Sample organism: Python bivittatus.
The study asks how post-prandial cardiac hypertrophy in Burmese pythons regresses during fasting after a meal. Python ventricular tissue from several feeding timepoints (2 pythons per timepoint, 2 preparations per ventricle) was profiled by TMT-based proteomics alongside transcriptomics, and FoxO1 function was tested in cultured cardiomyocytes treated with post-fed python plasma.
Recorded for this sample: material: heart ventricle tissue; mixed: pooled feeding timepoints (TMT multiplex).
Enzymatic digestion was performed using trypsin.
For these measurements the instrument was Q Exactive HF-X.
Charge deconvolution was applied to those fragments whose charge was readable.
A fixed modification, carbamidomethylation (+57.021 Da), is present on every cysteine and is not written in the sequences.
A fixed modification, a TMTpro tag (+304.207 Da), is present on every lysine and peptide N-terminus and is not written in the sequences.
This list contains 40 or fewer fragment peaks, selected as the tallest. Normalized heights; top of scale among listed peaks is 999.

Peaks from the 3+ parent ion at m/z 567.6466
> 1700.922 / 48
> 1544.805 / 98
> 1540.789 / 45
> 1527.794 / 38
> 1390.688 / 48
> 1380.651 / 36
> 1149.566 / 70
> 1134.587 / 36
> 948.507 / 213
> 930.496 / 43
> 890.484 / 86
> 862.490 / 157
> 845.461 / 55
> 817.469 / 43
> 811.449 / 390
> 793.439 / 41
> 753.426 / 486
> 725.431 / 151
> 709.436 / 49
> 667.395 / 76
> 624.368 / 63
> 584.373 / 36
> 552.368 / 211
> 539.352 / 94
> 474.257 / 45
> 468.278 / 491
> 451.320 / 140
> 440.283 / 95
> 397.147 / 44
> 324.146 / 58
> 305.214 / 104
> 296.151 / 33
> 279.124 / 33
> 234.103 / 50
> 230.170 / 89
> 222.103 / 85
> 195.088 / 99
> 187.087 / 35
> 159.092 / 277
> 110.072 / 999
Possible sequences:
1. YVWHGSDTK 0.99
Modified residues: only the fixed ones
Error: +0.0 ppm
Explained intensity: 85%
Cleavages seen: 8 of 8
Precursor neutral mass: 1699.918 Da
Order taken from the database: none
Fragment matches: 110.072 [imm. H], 159.092 [imm. W], 195.088 [HG internal], 296.151 [WH-CO internal], 305.214 [whole tag], 324.146 [WH internal], 397.147 [HGSD internal], 440.283 [a1], 451.320 [y1], 468.278 [b1], 474.257 [b5²⁺], 539.352 [a2], 552.368 [y2], 667.395 [y3], 725.431 [a3], 753.426 [b3], 793.439 [y5-H2O], 811.449 [y5], 862.490 [a4], 890.484 [b4], 930.496 [y6-H2O], 948.507 [y6], 1134.587 [y7], 1149.566 [b7], 1700.922 [p]